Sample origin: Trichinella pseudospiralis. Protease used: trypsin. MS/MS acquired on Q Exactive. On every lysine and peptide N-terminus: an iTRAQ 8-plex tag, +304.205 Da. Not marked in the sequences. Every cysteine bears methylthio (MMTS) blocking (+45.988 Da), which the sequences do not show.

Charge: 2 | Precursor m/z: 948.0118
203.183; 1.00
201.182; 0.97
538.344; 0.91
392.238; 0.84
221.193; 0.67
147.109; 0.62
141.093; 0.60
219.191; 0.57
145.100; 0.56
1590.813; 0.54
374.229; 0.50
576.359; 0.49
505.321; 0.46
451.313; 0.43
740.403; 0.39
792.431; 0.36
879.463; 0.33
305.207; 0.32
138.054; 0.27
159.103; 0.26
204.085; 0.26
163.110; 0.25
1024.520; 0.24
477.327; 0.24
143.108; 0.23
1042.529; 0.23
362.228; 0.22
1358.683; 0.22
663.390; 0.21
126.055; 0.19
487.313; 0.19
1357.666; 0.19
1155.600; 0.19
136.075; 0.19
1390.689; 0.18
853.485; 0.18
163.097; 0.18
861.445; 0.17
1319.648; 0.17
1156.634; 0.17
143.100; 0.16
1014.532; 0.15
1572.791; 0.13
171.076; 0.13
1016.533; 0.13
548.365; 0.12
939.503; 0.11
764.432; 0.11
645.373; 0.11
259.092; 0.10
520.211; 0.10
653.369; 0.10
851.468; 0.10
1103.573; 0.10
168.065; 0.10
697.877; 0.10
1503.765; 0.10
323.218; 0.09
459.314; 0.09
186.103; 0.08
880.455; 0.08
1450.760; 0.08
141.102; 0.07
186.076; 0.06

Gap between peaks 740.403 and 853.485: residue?
The match is leucine or isoleucine (L/I): gap 113.082, residue mass 113.084.

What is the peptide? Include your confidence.
#1 SLASESYISDSK (confidence 99%)

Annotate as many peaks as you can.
{"136.08": "immonium Y", "305.21": "whole tag", "392.24": "b1", "451.31": "y1", "477.33": "a2", "487.31": "b2-H2O", "505.32": "b2", "538.34": "y2", "548.37": "a3", "576.36": "b3", "645.37": "b4-H2O", "653.37": "y3", "663.39": "b4", "740.40": "y4", "764.43": "a5", "792.43": "b5", "851.47": "a6", "853.49": "y5", "861.45": "b6-H2O", "879.46": "b6", "1014.53": "a7", "1024.52": "b7-H2O", "1042.53": "b7", "1103.57": "y7", "1155.60": "b8", "1319.65": "y9", "1357.67": "b10", "1390.69": "y10", "1503.77": "y11"}

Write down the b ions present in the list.
b1, b2, b3, b4, b5, b6, b7, b8 and b10.

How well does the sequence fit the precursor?
Calculated m/z 948.0145 implies an error of -2.9 ppm.

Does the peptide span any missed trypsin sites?
Missed cleavages: none.